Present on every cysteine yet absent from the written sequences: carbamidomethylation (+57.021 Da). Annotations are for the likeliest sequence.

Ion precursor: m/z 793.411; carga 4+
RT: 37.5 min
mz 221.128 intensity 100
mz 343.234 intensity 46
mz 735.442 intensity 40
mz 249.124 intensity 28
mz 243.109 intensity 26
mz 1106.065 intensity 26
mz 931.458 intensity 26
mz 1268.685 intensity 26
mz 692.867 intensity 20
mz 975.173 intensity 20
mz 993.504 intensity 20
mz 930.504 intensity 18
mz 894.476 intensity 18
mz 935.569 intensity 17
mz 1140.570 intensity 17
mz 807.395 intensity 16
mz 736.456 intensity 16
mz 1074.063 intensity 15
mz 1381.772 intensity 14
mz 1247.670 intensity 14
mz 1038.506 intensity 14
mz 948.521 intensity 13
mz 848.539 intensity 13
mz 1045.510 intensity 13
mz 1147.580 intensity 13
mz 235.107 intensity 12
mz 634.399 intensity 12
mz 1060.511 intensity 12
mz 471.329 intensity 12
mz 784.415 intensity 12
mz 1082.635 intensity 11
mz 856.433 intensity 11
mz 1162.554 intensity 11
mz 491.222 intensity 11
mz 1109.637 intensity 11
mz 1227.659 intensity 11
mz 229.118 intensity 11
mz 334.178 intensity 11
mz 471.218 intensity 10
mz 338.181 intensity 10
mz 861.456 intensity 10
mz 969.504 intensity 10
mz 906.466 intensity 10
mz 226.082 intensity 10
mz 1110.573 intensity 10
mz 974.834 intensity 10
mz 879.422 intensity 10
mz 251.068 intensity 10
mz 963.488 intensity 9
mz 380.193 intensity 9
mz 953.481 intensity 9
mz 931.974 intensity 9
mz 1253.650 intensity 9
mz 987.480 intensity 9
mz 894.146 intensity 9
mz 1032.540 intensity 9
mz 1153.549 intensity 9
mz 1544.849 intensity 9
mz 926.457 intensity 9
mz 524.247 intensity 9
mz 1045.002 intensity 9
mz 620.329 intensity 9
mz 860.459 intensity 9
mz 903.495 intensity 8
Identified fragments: 221.128: a2, 229.118: int(VE), 235.107: int(FS), 243.109: int(NQ), 249.124: b2, 334.178: int(YLG), 343.234: y3, 471.218: int(NQVE), 471.329: y4, 491.222: b4, 634.399: y5, 735.442: y6, 848.539: y7, 861.456: y15-NH3++, 894.146: y23+++, 894.476: y23+++ isotope, 935.569: y8, 974.834: y25+++, 975.173: y25+++ isotope, 1045.002: b18++, 1045.510: b18++ isotope, 1074.063: y19-CH4SO++, 1082.635: y9, 1106.065: y19++, 1153.549: b20-NH3++, 1268.685: y11, 1381.772: y12, 1544.849: y13
Interpretation: TFNQVEIKPEM(+15.99)VGHYLGEFSITYKPVK
Confidence: 0.99
Runners-up: nothing close
Chemical formula: C147H224N34O42S; Theoretical neutral mass: 3169.6158 Da; Explained intensity: 56%; Cleavages seen: 13 of 26; Precursor neutral mass: 3169.615 Da

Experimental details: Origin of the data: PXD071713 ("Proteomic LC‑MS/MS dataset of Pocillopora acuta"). Sample organism: Pocillopora acuta. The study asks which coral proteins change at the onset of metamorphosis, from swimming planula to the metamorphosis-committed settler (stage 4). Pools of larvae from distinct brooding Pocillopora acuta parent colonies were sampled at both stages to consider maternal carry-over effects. The sample: material: whole larvae (pool of 10); time: planula larva. Digestion of the proteins employed trypsin. For these measurements the instrument was Q Exactive HF and fragmentation was done by HCD.